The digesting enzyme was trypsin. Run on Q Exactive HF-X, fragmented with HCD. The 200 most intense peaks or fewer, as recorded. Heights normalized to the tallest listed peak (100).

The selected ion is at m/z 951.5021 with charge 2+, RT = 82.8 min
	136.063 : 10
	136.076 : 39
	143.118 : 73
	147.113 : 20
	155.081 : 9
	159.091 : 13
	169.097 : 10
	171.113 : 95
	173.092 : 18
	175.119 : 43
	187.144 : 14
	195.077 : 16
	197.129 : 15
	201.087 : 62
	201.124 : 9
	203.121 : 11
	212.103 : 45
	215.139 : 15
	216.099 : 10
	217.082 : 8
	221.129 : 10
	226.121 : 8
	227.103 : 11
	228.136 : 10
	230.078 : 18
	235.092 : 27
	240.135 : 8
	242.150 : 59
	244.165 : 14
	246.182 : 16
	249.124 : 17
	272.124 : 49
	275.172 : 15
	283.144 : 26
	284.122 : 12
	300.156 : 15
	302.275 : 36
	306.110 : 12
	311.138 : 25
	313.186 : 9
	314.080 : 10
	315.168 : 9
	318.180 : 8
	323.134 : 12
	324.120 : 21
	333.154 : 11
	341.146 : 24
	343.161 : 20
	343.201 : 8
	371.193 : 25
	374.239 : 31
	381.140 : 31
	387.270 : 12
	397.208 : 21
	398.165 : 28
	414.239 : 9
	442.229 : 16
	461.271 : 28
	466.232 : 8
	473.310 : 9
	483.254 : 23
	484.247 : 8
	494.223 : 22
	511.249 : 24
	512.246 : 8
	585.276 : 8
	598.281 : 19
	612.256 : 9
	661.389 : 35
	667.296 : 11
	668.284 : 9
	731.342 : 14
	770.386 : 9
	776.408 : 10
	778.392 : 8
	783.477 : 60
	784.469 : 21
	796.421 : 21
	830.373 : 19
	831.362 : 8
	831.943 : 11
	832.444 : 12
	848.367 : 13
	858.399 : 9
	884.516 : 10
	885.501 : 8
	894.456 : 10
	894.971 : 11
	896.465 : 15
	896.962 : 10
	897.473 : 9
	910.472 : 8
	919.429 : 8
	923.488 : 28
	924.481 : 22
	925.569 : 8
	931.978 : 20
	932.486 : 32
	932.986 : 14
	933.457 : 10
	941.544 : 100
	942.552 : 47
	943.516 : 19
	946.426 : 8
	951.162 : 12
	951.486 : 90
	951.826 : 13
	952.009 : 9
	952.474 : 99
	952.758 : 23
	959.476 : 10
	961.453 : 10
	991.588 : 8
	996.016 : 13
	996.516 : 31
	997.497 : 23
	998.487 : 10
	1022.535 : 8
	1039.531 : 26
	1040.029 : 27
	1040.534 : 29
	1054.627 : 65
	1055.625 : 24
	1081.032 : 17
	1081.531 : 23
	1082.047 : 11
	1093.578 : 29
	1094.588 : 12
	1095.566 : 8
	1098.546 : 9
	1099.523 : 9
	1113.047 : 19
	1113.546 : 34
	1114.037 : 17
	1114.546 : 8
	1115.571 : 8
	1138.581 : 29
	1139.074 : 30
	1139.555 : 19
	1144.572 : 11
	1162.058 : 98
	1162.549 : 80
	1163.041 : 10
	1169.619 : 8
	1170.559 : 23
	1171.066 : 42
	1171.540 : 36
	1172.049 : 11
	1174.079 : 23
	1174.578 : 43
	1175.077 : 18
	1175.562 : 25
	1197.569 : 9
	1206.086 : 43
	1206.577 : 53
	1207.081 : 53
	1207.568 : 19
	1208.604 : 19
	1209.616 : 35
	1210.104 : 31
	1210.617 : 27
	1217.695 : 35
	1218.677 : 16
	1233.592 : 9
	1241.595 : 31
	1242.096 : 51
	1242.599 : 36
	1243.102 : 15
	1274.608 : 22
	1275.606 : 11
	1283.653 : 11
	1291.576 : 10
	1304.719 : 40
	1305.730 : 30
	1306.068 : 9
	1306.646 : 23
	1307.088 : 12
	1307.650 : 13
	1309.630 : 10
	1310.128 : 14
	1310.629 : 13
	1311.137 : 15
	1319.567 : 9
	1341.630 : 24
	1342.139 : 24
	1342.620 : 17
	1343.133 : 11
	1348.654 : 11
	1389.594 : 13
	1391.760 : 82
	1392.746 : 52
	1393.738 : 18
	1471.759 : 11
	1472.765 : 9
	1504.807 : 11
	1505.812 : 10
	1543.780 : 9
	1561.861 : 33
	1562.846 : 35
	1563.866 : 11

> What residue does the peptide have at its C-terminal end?
Arginine (R).

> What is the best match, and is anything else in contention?
NPEGLSSYIGTPLGEIVR
Certainty: high, 99%

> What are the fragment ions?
{"175.119": "y1 +R", "387.270": "y3 +IV", "783.477": "y7", "884.516": "y8 +T", "941.544": "y9 +G", "1054.627": "y10 +I", "1217.695": "y11 +Y", "1304.719": "y12 +S", "1391.760": "y13 +S", "1561.861": "y15 +GL", "212.103": "b2 +NP", "341.146": "b3 +E", "398.165": "b4 +G", "511.249": "b5 +L", "598.281": "b6 +S", "848.367": "b8 +SY", "961.453": "b9 +I", "195.077": "b2-NH3", "323.134": "b3-H2O", "324.120": "b3-NH3", "381.140": "b4-NH3", "494.223": "b5-NH3", "667.296": "b7-H2O", "668.284": "b7-NH3", "830.373": "b8-H2O", "831.362": "b8-NH3", "483.254": "a5", "284.122": "internal-PEG", "300.156": "internal-EGL", "397.208": "internal-PEGL", "136.076": "immonium Y", "942.552": "y9 isotope", "1055.625": "y10 isotope", "1305.730": "y12 isotope"}

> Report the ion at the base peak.
m/z 941.544 is y9: the last 9 residues (GTPLGEIVR), charge 1+.